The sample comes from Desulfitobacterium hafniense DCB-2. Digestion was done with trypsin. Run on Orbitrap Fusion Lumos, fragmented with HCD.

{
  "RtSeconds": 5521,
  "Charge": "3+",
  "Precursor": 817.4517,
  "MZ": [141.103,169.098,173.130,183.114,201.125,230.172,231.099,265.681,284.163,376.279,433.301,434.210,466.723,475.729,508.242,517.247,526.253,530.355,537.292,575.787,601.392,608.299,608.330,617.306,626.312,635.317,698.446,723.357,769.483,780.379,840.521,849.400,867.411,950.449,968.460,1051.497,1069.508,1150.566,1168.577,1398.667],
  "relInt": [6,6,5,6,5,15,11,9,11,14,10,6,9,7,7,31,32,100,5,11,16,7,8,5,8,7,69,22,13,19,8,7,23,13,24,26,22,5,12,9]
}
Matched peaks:
  530.36 y3
  698.45 y5
  1051.50 b9-H2O
  968.46 b8
  867.41 b7
  1069.51 b9
  723.36 b5
  780.38 b6
  601.39 y4
  230.17 cleaved tag
  376.28 y1
  769.48 y6
  950.45 b8-H2O
  1168.58 b10
  231.10 internal TE
  433.30 y2
  265.68 y3 2+
  1398.67 b12
  840.52 y7
  608.33 b4
  849.40 b7-H2O
  169.10 internal AP
  183.11 internal TV-H2O
  141.10 internal AP-CO
  201.13 internal TV
  537.29 b3
  173.13 internal TV-CO
  1150.57 b10-H2O
Best candidate: [TMT6plex]-YGSADGSTTVTEVLAAPAPGK[TMT6plex]
Probability: 0.99
Other candidates: none in contention
Modifications: a TMT 6/10/11-plex tag on the N-terminus and a TMT 6/10/11-plex tag on K21 | Precursor error: +9.2 ppm | Share of listed intensity explained: 78% | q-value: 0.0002 | Taxon: Desulfitobacterium hafniense | Precursor neutral mass: 2449.333 Da